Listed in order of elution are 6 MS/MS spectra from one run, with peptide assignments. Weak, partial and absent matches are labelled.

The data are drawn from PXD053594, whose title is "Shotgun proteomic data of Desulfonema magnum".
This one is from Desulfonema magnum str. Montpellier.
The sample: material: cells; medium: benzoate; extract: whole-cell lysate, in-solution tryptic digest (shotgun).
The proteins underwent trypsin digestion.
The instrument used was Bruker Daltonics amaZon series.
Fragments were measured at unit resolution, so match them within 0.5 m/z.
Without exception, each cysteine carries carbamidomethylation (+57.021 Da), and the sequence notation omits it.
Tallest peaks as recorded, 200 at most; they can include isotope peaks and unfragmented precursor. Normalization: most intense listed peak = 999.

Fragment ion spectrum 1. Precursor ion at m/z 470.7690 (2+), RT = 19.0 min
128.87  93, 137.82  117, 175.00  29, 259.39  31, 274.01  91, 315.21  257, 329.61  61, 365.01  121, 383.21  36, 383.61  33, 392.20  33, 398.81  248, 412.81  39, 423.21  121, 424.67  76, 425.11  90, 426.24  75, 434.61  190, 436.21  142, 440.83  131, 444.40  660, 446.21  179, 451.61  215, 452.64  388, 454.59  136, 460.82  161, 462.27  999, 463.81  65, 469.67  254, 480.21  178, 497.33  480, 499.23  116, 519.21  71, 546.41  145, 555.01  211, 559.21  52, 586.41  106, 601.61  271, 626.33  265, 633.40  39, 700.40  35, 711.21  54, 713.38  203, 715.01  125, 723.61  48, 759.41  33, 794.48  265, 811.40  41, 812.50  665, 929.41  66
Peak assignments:
y8	812.50
y4	444.40
b5	497.33
b6	626.33
b8	794.48
y3	315.21
y7	713.38
b5-NH3	480.21
y5	559.21
b7	723.61
First choice: KVGPDEPAK
Reliability: 99%
PTMs: none
Formula: C41H69N11O14
Calculated monoisotopic mass: 939.5025 Da
Precursor mass error: +22.2 ppm
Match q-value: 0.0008
Organism: Desulfonema magnum
Neutral mass: 939.523 Da

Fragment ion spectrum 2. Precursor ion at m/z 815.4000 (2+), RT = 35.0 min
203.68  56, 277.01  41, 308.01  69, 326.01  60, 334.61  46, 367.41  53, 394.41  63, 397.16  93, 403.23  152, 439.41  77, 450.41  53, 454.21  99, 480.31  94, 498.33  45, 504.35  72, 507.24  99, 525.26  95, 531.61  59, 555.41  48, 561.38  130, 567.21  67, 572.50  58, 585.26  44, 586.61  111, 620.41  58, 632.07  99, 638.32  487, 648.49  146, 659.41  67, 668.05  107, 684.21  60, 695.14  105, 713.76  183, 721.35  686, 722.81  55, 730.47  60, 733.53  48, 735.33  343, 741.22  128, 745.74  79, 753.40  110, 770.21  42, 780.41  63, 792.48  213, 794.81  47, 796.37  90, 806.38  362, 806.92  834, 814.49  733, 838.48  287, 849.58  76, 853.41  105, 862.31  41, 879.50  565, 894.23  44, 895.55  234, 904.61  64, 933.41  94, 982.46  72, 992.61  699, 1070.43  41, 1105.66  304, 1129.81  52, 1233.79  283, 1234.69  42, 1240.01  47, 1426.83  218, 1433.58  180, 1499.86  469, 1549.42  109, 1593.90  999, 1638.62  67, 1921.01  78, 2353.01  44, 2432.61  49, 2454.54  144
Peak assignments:
y11	992.61
y16(2+)	721.35
y10	879.50
b7	638.32
parent-H2O(2+)	806.38
y8	735.33
y12	1105.66
b9	838.48
y14	1233.79
b10	895.55
b16	1426.83
y9	792.48
y4	403.23
y7	648.49
y6	561.38
y17-H2O(2+)	741.22
b5	454.21
b6-H2O	507.24
b6	525.26
b4	397.16
y5	504.35
b11	982.46
b7-H2O	620.41
b8-H2O	733.53
y14 isotope	1234.69
First choice: MGHAGAIISGSSGTAQGK
Reliability: 99%
PTMs: none
Formula: C66H112N22O24S
Calculated monoisotopic mass: 1628.7941 Da
Precursor mass error: -5.3 ppm
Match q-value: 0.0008
Organism: Desulfonema magnum
Neutral mass: 1628.785 Da

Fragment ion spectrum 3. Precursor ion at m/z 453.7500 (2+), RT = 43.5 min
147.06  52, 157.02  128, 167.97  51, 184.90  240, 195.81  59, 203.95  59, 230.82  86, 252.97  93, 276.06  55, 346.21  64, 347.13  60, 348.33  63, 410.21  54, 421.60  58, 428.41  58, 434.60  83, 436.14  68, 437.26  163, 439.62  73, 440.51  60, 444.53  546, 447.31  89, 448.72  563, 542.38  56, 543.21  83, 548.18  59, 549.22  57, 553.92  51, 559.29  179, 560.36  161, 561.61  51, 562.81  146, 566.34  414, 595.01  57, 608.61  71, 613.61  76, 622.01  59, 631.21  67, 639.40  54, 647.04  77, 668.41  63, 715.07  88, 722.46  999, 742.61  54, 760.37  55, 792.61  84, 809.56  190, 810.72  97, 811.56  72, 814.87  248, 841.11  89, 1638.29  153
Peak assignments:
y6	722.46
parent-H2O(2+)	444.53
b2	184.90
y7	809.56
y5	559.29
a2	157.02
y7 isotope	810.72
b4	447.31
y4(2+)	230.82
y7-NH3	792.61
b6	631.21
b3	348.33
y2	276.06
b7	760.37
b7-H2O	742.61
y1	147.06
First choice: PSYVIAEK
Reliability: 99%
PTMs: none
Formula: C42H67N9O13
Calculated monoisotopic mass: 905.4858 Da
Precursor mass error: -0.4 ppm
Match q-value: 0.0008
Organism: Desulfonema magnum
Neutral mass: 905.485 Da

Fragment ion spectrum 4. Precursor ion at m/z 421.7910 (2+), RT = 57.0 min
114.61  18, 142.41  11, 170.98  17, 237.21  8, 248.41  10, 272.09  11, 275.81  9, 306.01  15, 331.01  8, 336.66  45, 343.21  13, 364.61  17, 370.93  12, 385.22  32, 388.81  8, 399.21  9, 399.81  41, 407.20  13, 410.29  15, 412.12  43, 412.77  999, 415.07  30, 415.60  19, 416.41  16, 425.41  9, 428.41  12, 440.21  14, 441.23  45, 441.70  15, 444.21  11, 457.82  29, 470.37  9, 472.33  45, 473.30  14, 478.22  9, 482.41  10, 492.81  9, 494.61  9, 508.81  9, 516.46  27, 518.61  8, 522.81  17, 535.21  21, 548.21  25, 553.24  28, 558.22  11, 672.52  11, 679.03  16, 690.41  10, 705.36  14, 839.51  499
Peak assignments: -
First choice: no confident match
Neutral mass: 841.567 Da

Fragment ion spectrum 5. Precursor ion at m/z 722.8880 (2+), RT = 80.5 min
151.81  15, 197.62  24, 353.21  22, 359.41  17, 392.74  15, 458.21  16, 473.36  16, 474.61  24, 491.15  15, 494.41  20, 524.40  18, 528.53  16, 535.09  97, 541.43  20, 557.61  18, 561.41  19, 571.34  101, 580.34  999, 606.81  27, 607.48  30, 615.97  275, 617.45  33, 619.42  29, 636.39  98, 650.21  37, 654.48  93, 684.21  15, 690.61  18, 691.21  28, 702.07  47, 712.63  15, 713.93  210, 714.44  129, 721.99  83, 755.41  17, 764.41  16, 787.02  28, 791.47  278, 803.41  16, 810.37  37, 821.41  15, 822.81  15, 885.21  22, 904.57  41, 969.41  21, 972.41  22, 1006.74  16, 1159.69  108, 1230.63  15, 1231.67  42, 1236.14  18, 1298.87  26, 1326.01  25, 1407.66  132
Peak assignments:
y12(2+)	580.34
y8	791.47
y13(2+)	615.97
parent-H2O(2+)	713.93
y12	1159.69
y12-H2O(2+)	571.34
b7-H2O	636.39
b7	654.48
y9	904.57
b9-H2O	810.37
y6	617.45
y13-H2O(2+)	606.81
b14	1298.87
b6	541.43
y4	473.36
First choice: ITAPGTISSGSLNVK
Reliability: 99%
PTMs: none
Formula: C62H109N17O22
Calculated monoisotopic mass: 1443.7933 Da
Precursor mass error: -22.0 ppm
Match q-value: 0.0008
Organism: Desulfonema magnum
Neutral mass: 1443.761 Da

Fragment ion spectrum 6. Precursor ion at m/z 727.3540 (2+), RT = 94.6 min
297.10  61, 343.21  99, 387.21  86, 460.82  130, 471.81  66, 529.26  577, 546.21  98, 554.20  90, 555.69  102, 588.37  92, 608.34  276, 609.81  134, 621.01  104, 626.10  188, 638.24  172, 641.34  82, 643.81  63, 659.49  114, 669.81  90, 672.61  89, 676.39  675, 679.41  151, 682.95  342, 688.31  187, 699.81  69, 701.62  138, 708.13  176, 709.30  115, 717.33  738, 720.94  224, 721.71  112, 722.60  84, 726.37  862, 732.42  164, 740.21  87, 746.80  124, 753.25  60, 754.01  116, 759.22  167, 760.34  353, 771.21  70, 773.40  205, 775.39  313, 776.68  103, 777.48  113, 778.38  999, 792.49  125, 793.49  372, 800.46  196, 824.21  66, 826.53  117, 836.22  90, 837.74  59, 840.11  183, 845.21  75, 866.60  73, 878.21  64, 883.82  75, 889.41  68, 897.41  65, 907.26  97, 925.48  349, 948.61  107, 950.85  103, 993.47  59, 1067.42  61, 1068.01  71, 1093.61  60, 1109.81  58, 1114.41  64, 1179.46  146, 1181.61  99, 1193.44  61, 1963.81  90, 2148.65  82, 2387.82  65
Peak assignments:
b7	778.38
y6	676.39
y5	529.26
b7-H2O	760.34
b8	925.48
y7	775.39
b6	679.41
y3-H2O	343.21
b4	387.21
a8	897.41
y9	1067.42
b10	1093.61
First choice: VASEYEVFPASVR
Reliability: 90%
PTMs: none
Formula: C66H100N16O21
Calculated monoisotopic mass: 1452.7249 Da
Precursor mass error: -21.6 ppm
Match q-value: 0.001
Organism: Desulfonema magnum
Neutral mass: 1452.693 Da